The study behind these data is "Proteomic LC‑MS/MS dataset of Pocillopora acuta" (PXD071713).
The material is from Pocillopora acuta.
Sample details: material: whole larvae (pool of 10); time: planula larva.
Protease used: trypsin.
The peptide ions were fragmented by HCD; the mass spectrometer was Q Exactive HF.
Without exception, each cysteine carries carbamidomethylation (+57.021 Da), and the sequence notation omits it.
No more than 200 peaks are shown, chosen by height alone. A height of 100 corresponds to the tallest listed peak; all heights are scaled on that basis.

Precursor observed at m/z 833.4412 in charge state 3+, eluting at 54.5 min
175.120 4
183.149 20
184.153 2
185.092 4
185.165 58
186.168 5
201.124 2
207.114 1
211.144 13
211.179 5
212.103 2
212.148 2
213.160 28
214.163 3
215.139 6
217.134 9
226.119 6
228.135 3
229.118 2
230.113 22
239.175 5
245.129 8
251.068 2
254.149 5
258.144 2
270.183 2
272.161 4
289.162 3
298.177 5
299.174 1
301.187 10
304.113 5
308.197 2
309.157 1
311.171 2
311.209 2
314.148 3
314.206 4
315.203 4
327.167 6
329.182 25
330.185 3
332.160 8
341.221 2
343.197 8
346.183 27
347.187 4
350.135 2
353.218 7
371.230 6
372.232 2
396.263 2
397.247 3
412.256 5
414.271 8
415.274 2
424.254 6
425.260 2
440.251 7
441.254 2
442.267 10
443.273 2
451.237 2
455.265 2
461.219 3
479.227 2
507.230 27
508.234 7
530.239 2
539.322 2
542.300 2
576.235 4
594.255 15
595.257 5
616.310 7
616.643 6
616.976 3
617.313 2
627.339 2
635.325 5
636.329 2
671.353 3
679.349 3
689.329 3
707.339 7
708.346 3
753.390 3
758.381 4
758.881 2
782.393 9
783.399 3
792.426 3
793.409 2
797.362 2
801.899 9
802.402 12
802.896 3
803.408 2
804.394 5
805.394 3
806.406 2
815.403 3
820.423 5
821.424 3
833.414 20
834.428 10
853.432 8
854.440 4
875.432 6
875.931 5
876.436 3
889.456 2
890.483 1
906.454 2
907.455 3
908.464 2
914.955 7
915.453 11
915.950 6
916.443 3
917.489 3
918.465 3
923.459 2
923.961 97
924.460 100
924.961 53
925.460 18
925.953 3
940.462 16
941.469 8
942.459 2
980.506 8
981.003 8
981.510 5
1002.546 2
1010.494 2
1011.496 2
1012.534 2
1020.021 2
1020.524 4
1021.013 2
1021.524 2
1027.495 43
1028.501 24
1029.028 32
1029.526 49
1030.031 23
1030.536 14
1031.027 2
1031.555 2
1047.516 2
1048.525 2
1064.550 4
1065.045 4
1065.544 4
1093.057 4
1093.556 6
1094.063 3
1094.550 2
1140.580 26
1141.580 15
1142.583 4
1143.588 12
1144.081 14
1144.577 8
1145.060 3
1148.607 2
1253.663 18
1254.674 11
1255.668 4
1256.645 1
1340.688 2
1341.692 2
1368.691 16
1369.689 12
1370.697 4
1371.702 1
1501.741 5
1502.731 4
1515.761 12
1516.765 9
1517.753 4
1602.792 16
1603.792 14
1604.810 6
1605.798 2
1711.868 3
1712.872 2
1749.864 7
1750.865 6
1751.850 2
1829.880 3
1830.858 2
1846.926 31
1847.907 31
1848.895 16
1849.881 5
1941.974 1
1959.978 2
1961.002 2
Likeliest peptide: unassigned